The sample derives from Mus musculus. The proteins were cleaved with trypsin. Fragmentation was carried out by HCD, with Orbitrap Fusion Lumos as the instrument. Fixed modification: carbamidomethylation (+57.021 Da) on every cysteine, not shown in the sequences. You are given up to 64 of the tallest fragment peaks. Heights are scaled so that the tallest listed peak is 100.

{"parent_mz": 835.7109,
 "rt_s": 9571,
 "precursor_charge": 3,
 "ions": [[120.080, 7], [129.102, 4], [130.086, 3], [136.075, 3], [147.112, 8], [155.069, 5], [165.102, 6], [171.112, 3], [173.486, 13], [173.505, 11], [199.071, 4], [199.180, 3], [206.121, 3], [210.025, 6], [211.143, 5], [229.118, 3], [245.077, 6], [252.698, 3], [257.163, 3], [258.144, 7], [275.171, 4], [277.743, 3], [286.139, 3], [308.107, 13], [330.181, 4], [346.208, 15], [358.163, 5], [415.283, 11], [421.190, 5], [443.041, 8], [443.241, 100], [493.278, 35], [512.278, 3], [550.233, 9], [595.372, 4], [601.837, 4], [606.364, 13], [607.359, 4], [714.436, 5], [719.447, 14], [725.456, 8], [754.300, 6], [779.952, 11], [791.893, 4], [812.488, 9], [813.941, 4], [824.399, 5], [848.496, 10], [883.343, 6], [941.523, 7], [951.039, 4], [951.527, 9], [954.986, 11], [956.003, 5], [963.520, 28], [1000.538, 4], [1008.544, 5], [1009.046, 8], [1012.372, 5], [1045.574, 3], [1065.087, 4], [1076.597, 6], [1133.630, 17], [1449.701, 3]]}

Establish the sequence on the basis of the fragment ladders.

Precursor m/z 835.7109, charge 3+, neutral mass 2504.111 Da.

y ions, from the C-terminus, starting at water plus a proton (19.018):
y1 147.112: +128.094 = K
y2 275.171: +128.059 = Q
y3 346.208: +71.037 = A
y4 493.278: +147.070 = F
y5 606.364: +113.086 = L/I
y6 719.447: +113.083 = L/I
y7 848.496: +129.049 = E
y8 963.520: +115.024 = D
y9 1076.597: +113.077 = L/I
y10 1133.630: +57.033 = G
From the end of the y ladder to the whole peptide (MH+): 1371.49 = an unassigned stretch

Reading the b ions from the N-terminus, with a proton (1.007) as the start:
b2 308.107: +307.100 = a mass that would fit C(+57.02) + F
b3 421.190: +113.083 = L/I
b4 550.233: +129.043 = E
b6 754.300: +204.067 = a mass that would fit G + M(+15.99)
b7 883.343: +129.043 = E
b8 1012.372: +129.029 = E

The complement of y 1133.630 lies 360.12 from b 1012.372: an unassigned stretch

Sequence with mass gaps: (307.100 Da)LE(204.067 Da)EE(360.12 Da)GLDELLFAQK. Leu and Ile weigh the same, so both are written L.

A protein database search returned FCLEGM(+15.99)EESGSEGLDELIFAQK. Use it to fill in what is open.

FC(+57.02) weighs 307.099, for the gap of 307.100.
GM(+15.99) weighs 204.057, for the gap of 204.067.
SGSE weighs 360.128, for the gap of 360.12.
Total: 2504.109 Da calculated, 2504.111 Da from the precursor.

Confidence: 99%
Peak annotations: y(1) (147.112), y(2) (275.171), y(3) (346.208), y(4) (493.278), y(5) (606.364), y(6) (719.447), y(7) (848.496), y(8) (963.520), y(9) (1076.597), y(10) (1133.630), b(2) (308.107), b(3) (421.190), b(4) (550.233), b(6) (754.300), b(7) (883.343), b(8) (1012.372), y(1)-H2O (129.102), y(1)-NH3 (130.086), y(2)-H2O (257.163), y(2)-NH3 (258.144), internal GLD (286.139), internal LDE (358.163), F immonium (120.080)